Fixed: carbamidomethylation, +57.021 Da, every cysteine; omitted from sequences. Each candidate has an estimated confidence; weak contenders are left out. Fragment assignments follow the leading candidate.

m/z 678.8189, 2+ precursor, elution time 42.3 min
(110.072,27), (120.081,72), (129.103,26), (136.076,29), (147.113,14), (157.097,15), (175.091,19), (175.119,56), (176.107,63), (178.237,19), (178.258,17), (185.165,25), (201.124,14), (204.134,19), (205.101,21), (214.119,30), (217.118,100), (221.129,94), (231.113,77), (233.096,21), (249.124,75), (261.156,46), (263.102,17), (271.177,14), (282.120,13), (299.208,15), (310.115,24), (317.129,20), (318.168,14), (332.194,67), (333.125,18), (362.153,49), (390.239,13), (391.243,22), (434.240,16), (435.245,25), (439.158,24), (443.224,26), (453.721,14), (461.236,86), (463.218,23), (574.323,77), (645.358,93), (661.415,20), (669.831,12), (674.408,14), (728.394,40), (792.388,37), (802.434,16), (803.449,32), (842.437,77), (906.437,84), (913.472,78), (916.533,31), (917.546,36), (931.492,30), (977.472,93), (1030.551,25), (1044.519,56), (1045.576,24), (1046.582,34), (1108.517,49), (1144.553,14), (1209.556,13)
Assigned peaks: 147.113 = y1 +K, 204.134 = y2 +G, 261.156 = y3 +G, 332.194 = y4 +A, 461.236 = y5 +E, 574.323 = y6 +I, 645.358 = y7 +A, 792.388 = y8 +M(+15.99), 906.437 = y9 +N, 453.721 = y9^2, 977.472 = y10 +A, 1108.517 = y11 +M, 1209.556 = y12 +T, 249.124 = b2 +FT, 129.103 = y1-H2O, 443.224 = y5-H2O, 728.394 = y8-CH4SO, 842.437 = y9-CH4SO, 913.472 = y10-CH4SO, 1044.519 = y11-CH4SO, 231.113 = b2-H2O, 362.153 = b3-H2O, 221.129 = a2, 205.101 = internal TM-CO, 233.096 = internal TM, 317.129 = internal MAN, 333.125 = internal ANM(+15.99), 120.081 = F immonium
Sequence: FTMANM(+15.99)AIEAGGK
Match probability: 99%
Other contenders: none in contention
Precursor error: +1.4 ppm
Intensity explained: 61%
Backbone bonds with an ion: 12 of 12
Neutral mass: 1355.623 Da
Order taken from the database: none

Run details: The material is from Moorella thermoacetica ATCC 39073. Experimental condition: strain: ATCC 39073. Digestion: trypsin. The instrument in this experiment was Orbitrap Fusion Lumos; ions were fragmented by HCD.